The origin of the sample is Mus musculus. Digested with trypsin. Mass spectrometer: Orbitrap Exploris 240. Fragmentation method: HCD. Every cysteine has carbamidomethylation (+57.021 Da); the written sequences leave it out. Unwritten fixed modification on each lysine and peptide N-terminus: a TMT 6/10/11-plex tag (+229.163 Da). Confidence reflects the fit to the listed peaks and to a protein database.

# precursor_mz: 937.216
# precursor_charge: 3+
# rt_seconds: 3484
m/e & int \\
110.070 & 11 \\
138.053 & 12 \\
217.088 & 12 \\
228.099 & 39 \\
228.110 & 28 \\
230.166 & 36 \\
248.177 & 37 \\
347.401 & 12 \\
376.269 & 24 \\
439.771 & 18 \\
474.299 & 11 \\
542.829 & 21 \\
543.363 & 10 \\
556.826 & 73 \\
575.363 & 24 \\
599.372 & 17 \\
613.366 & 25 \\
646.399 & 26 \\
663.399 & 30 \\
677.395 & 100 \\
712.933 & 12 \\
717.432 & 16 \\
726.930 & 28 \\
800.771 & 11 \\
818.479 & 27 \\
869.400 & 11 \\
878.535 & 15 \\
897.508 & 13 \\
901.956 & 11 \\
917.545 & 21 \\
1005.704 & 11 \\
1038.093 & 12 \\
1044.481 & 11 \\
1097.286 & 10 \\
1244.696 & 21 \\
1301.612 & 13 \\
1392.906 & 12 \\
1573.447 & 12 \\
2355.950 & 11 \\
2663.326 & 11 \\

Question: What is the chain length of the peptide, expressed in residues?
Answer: The peptide has 20 residues.

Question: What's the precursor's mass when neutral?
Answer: 2808.626 Da, where the mass equals 3 times (m/z − 1.00728).

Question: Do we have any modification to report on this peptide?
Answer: Modifications to report: none.

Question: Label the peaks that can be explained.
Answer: 376.27 y1 +K; 575.36 y3 +QA; 646.40 y4 +A; 717.43 y5 +A; 818.48 y6 +T; 917.55 y7 +V; 1244.70 y11; 878.54 b3 +QKY; 439.77 b3++; 556.83 b5++ +PH; 613.37 b6++ +L; 677.40 b7++ +Q; 726.93 b8++ +V; 897.51 b12++; 1038.09 b15-H2O++; 110.07 imm H; 230.17 cleaved tag

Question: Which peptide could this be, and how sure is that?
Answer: QKYPHLQVIGGNVVTAAQAK
Posterior probability: 99%

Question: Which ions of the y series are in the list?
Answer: y1, y3, y4, y5, y6, y7 and y11.

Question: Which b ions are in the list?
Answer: b3, b5, b6, b7, b8 and b12.